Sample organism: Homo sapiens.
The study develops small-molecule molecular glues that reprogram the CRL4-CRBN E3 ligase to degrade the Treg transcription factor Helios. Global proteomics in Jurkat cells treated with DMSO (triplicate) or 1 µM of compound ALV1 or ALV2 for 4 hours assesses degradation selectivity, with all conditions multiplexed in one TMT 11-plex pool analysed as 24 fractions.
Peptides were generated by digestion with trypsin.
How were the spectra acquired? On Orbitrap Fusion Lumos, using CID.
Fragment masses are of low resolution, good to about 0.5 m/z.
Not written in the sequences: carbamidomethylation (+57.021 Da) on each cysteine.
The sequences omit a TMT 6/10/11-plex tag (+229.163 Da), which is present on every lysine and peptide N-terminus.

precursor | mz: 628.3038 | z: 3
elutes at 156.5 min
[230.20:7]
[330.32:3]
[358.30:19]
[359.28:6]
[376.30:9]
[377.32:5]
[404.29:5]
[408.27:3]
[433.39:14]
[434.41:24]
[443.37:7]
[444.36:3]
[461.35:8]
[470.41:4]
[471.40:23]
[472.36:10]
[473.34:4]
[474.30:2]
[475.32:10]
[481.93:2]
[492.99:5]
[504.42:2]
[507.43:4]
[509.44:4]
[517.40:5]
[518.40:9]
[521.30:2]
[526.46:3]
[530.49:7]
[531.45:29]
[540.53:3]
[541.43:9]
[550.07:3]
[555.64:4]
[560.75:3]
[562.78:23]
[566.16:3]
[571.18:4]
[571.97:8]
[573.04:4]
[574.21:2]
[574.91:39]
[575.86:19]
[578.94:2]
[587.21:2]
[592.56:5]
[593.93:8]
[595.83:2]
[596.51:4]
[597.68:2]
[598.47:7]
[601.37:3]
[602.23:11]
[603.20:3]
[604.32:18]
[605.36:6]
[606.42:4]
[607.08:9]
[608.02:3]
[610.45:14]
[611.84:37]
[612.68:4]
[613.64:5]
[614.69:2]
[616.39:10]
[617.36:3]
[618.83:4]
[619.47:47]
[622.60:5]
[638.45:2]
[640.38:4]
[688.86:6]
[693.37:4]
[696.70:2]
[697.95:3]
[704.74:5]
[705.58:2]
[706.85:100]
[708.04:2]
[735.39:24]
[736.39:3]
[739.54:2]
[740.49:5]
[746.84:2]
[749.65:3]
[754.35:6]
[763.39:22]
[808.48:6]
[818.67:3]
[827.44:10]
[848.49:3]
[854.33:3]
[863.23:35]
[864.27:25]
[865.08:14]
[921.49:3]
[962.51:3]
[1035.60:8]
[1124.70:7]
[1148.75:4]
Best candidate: QGFMDLNLMEANDR
Reliability: 99%
PTMs: only the fixed ones | Molecular formula: C76[13C]4H128N21[15N]O26S2 | Error: -1.1 ppm | Cleavages seen: 9 of 13 | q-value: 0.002 | Protein's organism: Homo sapiens | Order taken from the database: G2-M4, N12-R14
Matched peaks: a1 330.32, b1 358.30, b1 M+1 359.28, y3 404.29, y4 475.32, b7^2 518.40, b8^2 574.91, y10^2 595.83, y5 604.32, y5 M+1 605.36, b4 693.37, y6 735.39, y6 M+1 736.39, y13^2 763.39, b5 808.48, y7 848.49, b6 921.49, y8 962.51, b7 1035.60, b8 1148.75